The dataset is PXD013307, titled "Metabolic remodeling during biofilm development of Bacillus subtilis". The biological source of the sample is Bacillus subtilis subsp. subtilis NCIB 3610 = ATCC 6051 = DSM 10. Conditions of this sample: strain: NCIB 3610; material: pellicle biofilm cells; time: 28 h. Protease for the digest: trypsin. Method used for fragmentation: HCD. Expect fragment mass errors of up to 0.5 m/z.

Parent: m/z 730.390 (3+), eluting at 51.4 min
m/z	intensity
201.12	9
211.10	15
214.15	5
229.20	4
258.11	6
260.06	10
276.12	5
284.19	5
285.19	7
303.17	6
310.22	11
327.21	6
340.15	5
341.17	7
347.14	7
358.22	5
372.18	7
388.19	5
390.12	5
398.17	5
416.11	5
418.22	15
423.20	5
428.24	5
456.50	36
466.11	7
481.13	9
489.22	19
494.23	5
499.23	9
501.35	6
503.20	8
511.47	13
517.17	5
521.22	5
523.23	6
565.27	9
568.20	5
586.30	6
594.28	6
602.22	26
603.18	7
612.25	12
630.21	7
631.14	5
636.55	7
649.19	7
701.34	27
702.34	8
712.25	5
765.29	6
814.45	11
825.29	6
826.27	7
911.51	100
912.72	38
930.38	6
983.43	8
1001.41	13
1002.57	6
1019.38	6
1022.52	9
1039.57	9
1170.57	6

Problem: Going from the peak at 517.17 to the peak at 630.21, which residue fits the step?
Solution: The interval measures 113.04 and matches leucine or isoleucine (L/I), residue mass 113.08.

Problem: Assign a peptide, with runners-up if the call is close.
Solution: ASGSLTISGSSAMQPLVLAAAEK (prob. 0.99)

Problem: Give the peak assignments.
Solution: 276.12 y2, 347.14 y3, 418.22 y4, 489.22 y5, 602.22 y6, 701.34 y7, 814.45 y8, 911.51 y9, 456.50 y9²⁺, 1039.57 y10, 1170.57 y11, 303.17 b4, 416.11 b5, 517.17 b6, 630.21 b7, 1019.38 b12, 258.11 y2-H2O, 398.17 b5-H2O, 499.23 b6-H2O, 612.25 b7-H2O, 930.38 b11-H2O, 1001.41 b12-H2O, 1022.52 y10-NH3 or b22²⁺, 603.18 y6 13C, 702.34 y7 13C, 1002.57 b12-H2O 13C

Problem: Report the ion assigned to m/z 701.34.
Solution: m/z 701.34 represents y7, namely the last 7 residues (VLAAAEK), charge 1+.

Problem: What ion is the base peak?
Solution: What appears at m/z 911.51 is y9, namely the last 9 residues (PLVLAAAEK), charge 1+.

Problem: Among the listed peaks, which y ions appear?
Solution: y2, y3, y4, y5, y6, y7, y8, y9, y10 and y11.